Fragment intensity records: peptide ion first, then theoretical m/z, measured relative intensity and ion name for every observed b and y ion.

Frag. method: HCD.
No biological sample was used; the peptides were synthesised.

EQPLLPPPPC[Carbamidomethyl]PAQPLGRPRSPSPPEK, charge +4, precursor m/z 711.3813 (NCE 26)
147.113 2 = y1,
187.108 1 = y3 2+,
258.108 7 = b2,
355.161 1 = b3,
468.245 4 = b4,
581.329 7 = b5,
690.030 20 = y19 3+,
722.381 13 = y20 3+,
754.732 100 = y21 3+,
792.427 3 = y22 3+,
808.947 1 = y15 2+,
857.473 3 = y16 2+,
862.472 1 = y24 3+,
872.488 5 = b8,
937.489 1 = y17 2+,
986.015 6 = y18 2+,
1034.542 9 = y19 2+,
1083.068 7 = y20 2+,
1131.594 5 = y21 2+

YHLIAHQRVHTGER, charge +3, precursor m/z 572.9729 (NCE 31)
175.119 4 = y1,
299.671 2 = b5 2+,
301.130 32 = b2,
414.214 11 = b3,
427.733 1 = y7 2+,
462.231 1 = y4,
491.762 3 = y8 2+,
510.280 1 = b8 2+,
527.298 1 = b4,
560.292 7 = y9 2+,
595.810 20 = y10 2+,
598.335 21 = b5,
652.353 45 = y11 2+,
678.868 1 = b11 2+,
698.358 1 = y6,
708.895 100 = y12 2+,
771.900 1 = b13 2+,
777.424 4 = y13 2+

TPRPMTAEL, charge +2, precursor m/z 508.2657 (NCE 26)
132.102 64 = y1,
199.108 2 = b2,
261.145 11 = y2,
292.155 2 = b5 2+,
332.182 2 = y3,
342.679 5 = b6 2+,
355.209 10 = b3,
378.197 15 = b7 2+,
442.718 35 = b8 2+,
457.742 3 = y8 2+,
583.302 12 = b5,
661.323 3 = y6,
684.350 30 = b6,
755.387 100 = b7,
817.424 3 = y7,
884.429 97 = b8

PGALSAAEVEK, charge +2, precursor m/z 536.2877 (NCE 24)
147.113 52 = y1,
155.081 74 = b2,
226.119 100 = b3,
276.155 15 = y2,
339.203 70 = b4,
375.224 21 = y3,
423.732 9 = y8 2+,
426.235 19 = b5,
504.266 27 = y4,
568.309 22 = b7,
575.304 40 = y5,
646.341 57 = y6,
697.352 25 = b8,
733.373 99 = y7,
846.457 34 = y8,
917.494 29 = y9,
974.515 43 = y10

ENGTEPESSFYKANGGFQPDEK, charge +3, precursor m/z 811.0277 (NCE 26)
147.113 3 = y1,
244.093 5 = b2,
276.155 3 = y2,
488.235 11 = y4,
595.794 3 = y11 2+,
677.325 3 = y12 2+,
750.859 2 = y13 2+,
837.892 12 = y15 2+,
877.405 4 = y8,
950.939 100 = y17 2+,
991.448 5 = y9,
1015.461 7 = y18 2+,
1062.485 4 = y10,
1065.984 6 = y19 2+,
1094.495 17 = y20 2+,
1190.580 3 = y11

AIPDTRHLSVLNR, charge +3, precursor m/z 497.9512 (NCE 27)
175.119 2 = y1,
185.128 6 = b2,
289.162 1 = y2,
351.219 1 = y6 2+,
402.246 2 = y3,
419.748 1 = y7 2+,
501.314 2 = y4,
548.323 27 = y9 2+,
588.346 6 = y5,
605.836 7 = y10 2+,
654.357 100 = b6,
654.363 100 = y11 2+,
701.430 1 = y6,
791.416 1 = b7,
838.489 1 = y7

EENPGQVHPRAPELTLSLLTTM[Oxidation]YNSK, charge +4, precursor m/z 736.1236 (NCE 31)
147.113 19 = y1,
234.145 21 = y2,
259.092 15 = b2,
348.188 11 = y3,
380.171 7 = y6 2+,
430.695 11 = y7 2+,
487.237 14 = y8 2+,
511.251 31 = y4,
608.297 8 = b11 2+,
658.286 30 = y5,
728.387 21 = b20 3+,
759.334 52 = y6,
777.887 10 = b14 2+,
815.424 12 = y14 2+,
828.410 28 = b15 2+,
860.382 100 = y7,
884.952 24 = b16 2+,
928.469 67 = b17 2+,
973.466 56 = y8,
985.010 27 = b18 2+

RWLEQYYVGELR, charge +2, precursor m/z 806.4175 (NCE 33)
175.119 42 = y1,
288.203 100 = y2,
343.188 3 = b2,
417.246 2 = y3,
438.722 2 = b6 2+,
456.272 4 = b3,
474.267 6 = y4,
520.253 3 = b7 2+,
569.788 2 = b8 2+,
573.336 4 = y5,
585.314 20 = b4,
598.298 2 = b9 2+,
713.373 10 = b5,
719.362 2 = b11 2+,
736.399 7 = y6,
876.436 16 = b6,
899.462 8 = y7,
1027.521 18 = y8,
1039.500 15 = b7,
1138.568 13 = b8,
1156.563 11 = y9,
1195.589 10 = b9,
1269.647 11 = y10,
1324.632 46 = b10,
1437.716 7 = b11,
1455.727 19 = y11

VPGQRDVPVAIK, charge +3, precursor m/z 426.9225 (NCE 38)
147.113 100 = y1,
197.128 25 = b2,
260.197 37 = y2,
264.181 6 = y5 2+,
327.172 48 = b6 2+,
331.234 27 = y3,
376.706 8 = b7 2+,
425.233 29 = b8 2+,
430.302 7 = y4,
513.309 1 = y9 2+,
527.355 18 = y5,
541.819 26 = y10 2+,
590.346 11 = y11 2+,
653.337 71 = b6,
752.405 18 = b7,
849.458 40 = b8

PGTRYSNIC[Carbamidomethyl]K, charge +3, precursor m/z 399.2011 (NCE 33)
147.113 46 = y1,
155.081 8 = b2,
206.619 5 = b4 2+,
256.129 1 = b3,
288.150 2 = b5 2+,
307.143 83 = y2,
331.666 6 = b6 2+,
388.688 35 = b7 2+,
412.230 4 = b4,
420.228 6 = y3,
445.230 4 = b8 2+,
470.737 2 = y7 2+,
521.261 13 = y8 2+,
534.270 5 = y4,
549.772 100 = y9 2+,
575.294 2 = b5,
621.302 5 = y5,
662.326 9 = b6,
776.369 70 = b7,
784.366 5 = y6,
889.453 6 = b8

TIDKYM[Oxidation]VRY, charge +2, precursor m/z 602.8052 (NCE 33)
182.081 7 = y1,
215.139 32 = b2,
330.166 12 = b3,
338.182 11 = y2,
437.251 11 = y3,
438.226 17 = y6 2+,
495.739 43 = y7 2+,
512.268 6 = b8 2+,
552.281 10 = y8 2+,
584.286 26 = y4,
747.349 73 = y5,
875.444 29 = y6,
990.471 100 = y7